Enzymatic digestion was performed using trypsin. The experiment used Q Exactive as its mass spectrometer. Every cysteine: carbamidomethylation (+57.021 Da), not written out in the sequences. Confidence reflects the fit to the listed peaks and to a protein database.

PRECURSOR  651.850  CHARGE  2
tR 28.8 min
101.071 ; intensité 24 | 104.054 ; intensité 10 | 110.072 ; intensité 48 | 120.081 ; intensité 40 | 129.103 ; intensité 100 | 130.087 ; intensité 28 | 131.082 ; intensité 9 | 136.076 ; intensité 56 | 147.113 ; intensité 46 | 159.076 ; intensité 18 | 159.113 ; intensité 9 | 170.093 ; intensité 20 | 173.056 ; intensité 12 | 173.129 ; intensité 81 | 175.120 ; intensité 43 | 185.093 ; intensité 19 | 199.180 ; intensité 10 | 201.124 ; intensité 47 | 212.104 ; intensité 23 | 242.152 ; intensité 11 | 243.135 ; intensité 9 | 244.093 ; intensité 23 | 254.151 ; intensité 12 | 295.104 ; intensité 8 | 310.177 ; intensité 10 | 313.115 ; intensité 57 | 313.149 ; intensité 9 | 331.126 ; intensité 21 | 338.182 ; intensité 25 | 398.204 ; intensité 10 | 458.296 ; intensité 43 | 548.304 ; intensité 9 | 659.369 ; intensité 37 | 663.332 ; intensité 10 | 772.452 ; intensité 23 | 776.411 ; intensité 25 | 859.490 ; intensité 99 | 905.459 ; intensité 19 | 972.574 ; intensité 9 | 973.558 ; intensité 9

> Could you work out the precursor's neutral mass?
Neutral mass = 2 × (m/z − 1.00728) = 1301.685 Da.

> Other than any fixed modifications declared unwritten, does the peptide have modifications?
No, none.

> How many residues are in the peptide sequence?
13 residues.

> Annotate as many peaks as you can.
129.103 is y1-H2O; 130.087 is y1-NH3; 147.113 is y1; 173.056 is b2; 244.093 is b3; 313.115 is b4-H2O; 313.149 is internal-NPT; 331.126 is b4; 458.296 is y4; 659.369 is y6; 772.452 is y7; 859.490 is y8; 972.574 is y9

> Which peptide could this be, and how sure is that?
GDASISISNPTLK
Conf.: almost certain, 99%

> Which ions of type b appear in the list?
b2, b3 and b4.

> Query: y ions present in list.
y1, y4, y6, y7, y8 and y9.

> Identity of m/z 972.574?
The annotation at m/z 972.574 is y9, which stands for the last 9 residues (ISISNPTLK), charge 1+.